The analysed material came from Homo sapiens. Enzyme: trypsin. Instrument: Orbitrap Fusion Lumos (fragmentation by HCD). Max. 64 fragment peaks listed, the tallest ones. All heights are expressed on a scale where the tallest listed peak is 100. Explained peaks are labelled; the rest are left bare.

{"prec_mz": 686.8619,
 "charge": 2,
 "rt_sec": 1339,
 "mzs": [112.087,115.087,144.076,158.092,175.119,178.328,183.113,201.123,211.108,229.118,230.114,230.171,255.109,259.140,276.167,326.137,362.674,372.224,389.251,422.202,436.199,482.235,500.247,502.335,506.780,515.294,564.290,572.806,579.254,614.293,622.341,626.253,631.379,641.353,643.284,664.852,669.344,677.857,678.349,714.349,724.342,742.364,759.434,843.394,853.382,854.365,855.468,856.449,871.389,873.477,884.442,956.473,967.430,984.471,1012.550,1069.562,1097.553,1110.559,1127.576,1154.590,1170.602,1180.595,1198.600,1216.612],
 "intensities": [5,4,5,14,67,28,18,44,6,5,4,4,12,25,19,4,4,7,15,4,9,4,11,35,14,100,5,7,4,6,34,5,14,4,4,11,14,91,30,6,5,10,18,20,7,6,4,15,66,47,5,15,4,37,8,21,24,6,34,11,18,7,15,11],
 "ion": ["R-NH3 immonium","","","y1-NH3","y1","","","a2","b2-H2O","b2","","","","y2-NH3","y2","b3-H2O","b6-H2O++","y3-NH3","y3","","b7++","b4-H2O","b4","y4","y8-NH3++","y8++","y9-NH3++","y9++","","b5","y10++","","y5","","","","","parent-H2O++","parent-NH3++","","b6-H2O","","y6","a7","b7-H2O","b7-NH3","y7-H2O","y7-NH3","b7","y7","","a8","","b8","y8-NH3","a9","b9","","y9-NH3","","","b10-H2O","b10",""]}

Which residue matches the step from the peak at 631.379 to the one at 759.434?
The spacing of 128.055 matches glutamine (Q), whose residue mass is 128.059.

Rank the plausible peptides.
EVDRNQELLTR
Match confidence: 0.99

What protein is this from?
Mitotic spindle assembly checkpoint protein MAD1 (MAD1L1, Q9Y6D9), residues 99 to 109.

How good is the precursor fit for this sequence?
Theory gives m/z 686.8626; the error is then -1.0 ppm.

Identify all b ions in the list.
b2, b4, b5, b7, b8, b9 and b10.